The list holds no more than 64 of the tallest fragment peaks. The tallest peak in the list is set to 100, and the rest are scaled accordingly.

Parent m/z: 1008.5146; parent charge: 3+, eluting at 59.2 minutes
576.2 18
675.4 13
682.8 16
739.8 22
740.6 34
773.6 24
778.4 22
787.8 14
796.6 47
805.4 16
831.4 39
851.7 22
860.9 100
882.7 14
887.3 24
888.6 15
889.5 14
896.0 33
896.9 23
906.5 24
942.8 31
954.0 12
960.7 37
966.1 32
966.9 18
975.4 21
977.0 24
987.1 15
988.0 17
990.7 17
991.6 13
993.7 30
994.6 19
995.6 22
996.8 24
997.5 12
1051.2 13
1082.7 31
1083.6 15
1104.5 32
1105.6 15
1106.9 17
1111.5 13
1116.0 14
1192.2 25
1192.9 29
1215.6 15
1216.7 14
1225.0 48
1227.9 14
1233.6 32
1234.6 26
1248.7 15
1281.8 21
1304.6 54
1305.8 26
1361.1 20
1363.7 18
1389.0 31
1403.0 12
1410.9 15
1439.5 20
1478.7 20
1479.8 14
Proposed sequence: KALQEAHQQTLDDLQAEEDK[Carbamidomethyl]VNTLTK, 40%; or KALQEAHQQTLDDLQAEED[Carbamidomethyl]KVNTLTK, 25%; or KALQEAHQQTLDDLQAEE[Carbamidomethyl]DKVNTLTK, 5%
The doubt is over which residue is modified.
Neutral mass: 3022.522 Da
Peak labels for the first candidate:
y5 576.2
y6 +V 675.4
y8 +DK[Carbamidomethyl] 975.4
y9 +E 1104.5
y10 +E 1233.6
y11 +A 1304.6
y13++ +LQ 773.6
y14++ +D 831.4
y17++ +TLD 995.6
y20++ +HQQ 1192.2
y21++ +A 1227.9
y25+++ 966.1
b7 778.4
b8 +Q 906.5
b11 +QTL 1248.7
b12 +D 1363.7
b13 +D 1478.7
b13++ 739.8
b14++ +L 796.6
b15++ +Q 860.9
b16++ +A 896.0
b17++ +E 960.7
b19++ +ED 1082.7
b21++ +K[Carbamidomethyl]V 1225.0
b22++ +N 1281.8
b24++ +TL 1389.0
y15++ or b23+++ 888.6
y10-H2O or b21-H2O++ 1215.6
y9 iso1 1105.6
y10 iso1 1234.6
y11 iso1 1305.8
b13 iso1 1479.8

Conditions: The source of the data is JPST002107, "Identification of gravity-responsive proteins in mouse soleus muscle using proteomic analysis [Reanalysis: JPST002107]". The sample comes from Mus musculus. Sample details: strain: C57BL/6J; material: soleus muscle; treatment: hindlimb unloading. The protein sample was treated with trypsin for digestion. Run on LTQ Orbitrap Elite. Fragment tolerance: 0.5 m/z.